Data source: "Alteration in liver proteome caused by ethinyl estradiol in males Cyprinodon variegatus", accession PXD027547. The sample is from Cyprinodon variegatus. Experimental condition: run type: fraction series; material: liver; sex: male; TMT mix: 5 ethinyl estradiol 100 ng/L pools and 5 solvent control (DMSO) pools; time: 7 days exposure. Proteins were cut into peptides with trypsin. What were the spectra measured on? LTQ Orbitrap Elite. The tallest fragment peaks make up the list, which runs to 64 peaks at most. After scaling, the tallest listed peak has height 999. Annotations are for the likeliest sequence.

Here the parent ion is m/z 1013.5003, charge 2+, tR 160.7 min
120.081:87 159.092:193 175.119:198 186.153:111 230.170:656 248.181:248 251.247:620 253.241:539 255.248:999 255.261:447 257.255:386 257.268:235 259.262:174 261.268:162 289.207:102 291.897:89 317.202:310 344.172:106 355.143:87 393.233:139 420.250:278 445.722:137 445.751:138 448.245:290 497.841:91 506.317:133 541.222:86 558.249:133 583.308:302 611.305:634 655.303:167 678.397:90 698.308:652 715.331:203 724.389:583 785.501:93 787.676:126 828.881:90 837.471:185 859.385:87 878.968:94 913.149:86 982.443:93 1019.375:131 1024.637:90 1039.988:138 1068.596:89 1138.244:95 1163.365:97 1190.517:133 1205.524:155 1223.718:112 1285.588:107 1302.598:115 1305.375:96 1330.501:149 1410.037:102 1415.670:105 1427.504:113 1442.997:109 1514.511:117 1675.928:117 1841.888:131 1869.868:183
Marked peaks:
mz,ion
159.092,immonium W
175.119,y1
230.170,intact tag
289.207,a1
317.202,b1
344.172,y2-NH3
355.143,int. PPC(cam)
420.250,a2
448.245,b2
541.222,int. PPC(cam)W
583.308,a3
611.305,b3
698.308,y5-NH3
715.331,y5
724.389,b4
837.471,b5
859.385,y7
1285.588,y11-NH3
1302.598,y11
1415.670,y12
Best hit: (tmt)-SMYLLWGSGSPPC(cam)WR
Certainty: 99%
Lower-ranked matches: -
Theoretical neutral mass: 2024.9804 Da; Precursor error: +2.8 ppm; Explained intensity: 40%; Protein's organism: Cyprinodon variegatus; Observed mass: 2024.986 Da